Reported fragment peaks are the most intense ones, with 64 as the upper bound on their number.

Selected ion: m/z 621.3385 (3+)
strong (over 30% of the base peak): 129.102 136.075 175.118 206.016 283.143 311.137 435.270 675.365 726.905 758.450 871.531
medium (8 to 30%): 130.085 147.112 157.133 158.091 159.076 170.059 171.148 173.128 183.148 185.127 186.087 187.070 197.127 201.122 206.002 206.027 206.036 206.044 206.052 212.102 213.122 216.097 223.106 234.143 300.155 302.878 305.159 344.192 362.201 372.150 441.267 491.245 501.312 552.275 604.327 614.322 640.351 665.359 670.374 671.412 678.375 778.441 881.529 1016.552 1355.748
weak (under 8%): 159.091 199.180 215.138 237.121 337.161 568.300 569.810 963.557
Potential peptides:
#1 YFVPPNKDLLALEQSK (0.99)
Modified residues: none
Molecular formula: C87H136N20O25
Calculated mass: 1860.9985 Da
Error: -2.6 ppm
Intensity explained: 39%
Bonds covered: 10 of 15
Source protein: Pyruvate dehydrogenase phosphatase regulatory subunit, mitochondrial (Pdpr, Q7TSQ8)
Protein positions: 483-498
Observed mass: 1860.994 Da
Residues the ladder does not order: Y1-F2, P5-K7, D8-L10
Annotation: [(129.102, "y1-H2O"), (130.085, "y1-NH3"), (136.075, "imm(Y)"), (147.112, "y1"), (234.143, "y2"), (237.121, "y4-H2O(2+)"), (283.143, "a2"), (311.137, "b2"), (344.192, "y3-H2O"), (362.201, "y3"), (491.245, "y4"), (552.275, "int PPNKD"), (604.327, "y5"), (665.359, "int PPNKDL"), (675.365, "y6"), (678.375, "y12(2+)"), (726.905, "y13(2+)"), (1016.552, "y9"), (1355.748, "y12")]

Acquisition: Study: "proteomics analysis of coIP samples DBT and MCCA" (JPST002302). Organism: Mus musculus. Conditions of this sample: genotype: wild type; treatment: anti-DBT antibody pull-down. Digestion enzyme: trypsin. The instrument was Q Exactive, and the fragmentation method was HCD.